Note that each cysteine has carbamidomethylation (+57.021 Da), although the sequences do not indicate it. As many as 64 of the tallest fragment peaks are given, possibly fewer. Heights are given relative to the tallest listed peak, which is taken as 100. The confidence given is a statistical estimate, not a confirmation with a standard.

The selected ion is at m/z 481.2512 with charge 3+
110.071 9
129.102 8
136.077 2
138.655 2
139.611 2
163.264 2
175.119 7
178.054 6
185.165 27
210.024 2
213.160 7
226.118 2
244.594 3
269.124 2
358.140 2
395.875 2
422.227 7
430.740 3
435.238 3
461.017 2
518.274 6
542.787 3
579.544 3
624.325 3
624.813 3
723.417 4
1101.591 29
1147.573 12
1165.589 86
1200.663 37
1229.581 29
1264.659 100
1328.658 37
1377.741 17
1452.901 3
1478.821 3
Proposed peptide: IVERPQHM(ox)LM(ox)R (confidence 99%)
Mods: oxidation on M8 and oxidation on M10; Molecular formula: C60H104N20O17S2; Monoisotopic mass: 1440.7330 Da; Intensity explained: 68%; Backbone bonds with an ion: 6 of 10; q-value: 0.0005
Assigned peaks: H immonium (110.07), y1+ (175.12), a2+ (185.17), b2+ (213.16), b7-NH3++ (422.23), b7++ (430.74), y3+ (435.24), y4-CH4SO+ (518.27), b6+ (723.42), y9-CH4SO+ (1165.59), y9+ (1229.58), y10-CH4SO+ (1264.66), y10+ (1328.66)

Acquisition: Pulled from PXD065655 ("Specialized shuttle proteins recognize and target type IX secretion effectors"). Sample: Flavobacterium johnsoniae. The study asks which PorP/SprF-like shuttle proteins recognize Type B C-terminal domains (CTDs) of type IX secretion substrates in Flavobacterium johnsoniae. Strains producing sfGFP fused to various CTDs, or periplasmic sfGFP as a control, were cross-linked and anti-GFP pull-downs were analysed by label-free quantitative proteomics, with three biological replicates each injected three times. Conditions of this sample: strain: CJ1827 (streptomycin-resistant derivative of ATCC 17061); material: cell lysate; medium: Casitone Yeast Extract (CYE); extract: anti-GFP co-immunoprecipitation after DSSO cross-linking. Cleaved with trypsin. The instrument used was Q Exactive Plus. Processing: isotope clusters collapsed and converted to charge 1; other peaks left as measured.